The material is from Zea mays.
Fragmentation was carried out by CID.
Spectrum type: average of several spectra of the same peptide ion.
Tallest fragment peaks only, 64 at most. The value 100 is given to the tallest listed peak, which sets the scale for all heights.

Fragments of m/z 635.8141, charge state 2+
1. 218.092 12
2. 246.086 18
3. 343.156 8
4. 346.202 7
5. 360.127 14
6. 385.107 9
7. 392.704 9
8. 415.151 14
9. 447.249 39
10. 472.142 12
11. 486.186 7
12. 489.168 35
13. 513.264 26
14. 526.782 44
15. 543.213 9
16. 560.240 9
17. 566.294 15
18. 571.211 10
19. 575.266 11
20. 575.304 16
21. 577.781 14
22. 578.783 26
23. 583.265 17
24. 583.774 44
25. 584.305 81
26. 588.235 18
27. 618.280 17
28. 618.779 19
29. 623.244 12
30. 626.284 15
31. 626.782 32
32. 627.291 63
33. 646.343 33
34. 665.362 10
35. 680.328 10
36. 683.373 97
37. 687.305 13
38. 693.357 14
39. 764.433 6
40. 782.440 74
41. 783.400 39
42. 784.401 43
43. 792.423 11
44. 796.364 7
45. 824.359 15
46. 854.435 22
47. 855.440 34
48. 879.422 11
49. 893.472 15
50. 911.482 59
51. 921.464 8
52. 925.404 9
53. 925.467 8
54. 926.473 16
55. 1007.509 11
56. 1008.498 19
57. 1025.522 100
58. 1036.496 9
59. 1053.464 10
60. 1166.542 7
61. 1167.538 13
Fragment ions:
346.202: y3 +QAK
447.249: y4 +T
584.305: y5 +H
683.373: y6 +V
782.440: y7 +V
911.482: y8 +E
1025.522: y9 +N
513.264: y9++
578.783: y10++ +M
246.086: b2 +NM
360.127: b3 +N
489.168: b4 +E
588.235: b5 +V
687.305: b6 +V
824.359: b7 +H
925.404: b8 +T
1053.464: b9 +Q
566.294: y5-H2O
665.362: y6-H2O
764.433: y7-H2O
893.472: y8-H2O
1007.509: y9-H2O
1008.498: y9-NH3
472.142: b4-NH3
571.211: b5-NH3
218.092: a2
560.240: a5
796.364: a7
627.291: precursor-NH3++
343.156: internal NEV
Proposed peptide: NMNEVVHTQAK (0.99)
Modifications: none | Chemical formula: C52H87N17O18S | Calculated monoisotopic mass: 1269.6136 Da | Cleavages seen: 9 of 10 | Order not shown by the fragments: A10-K11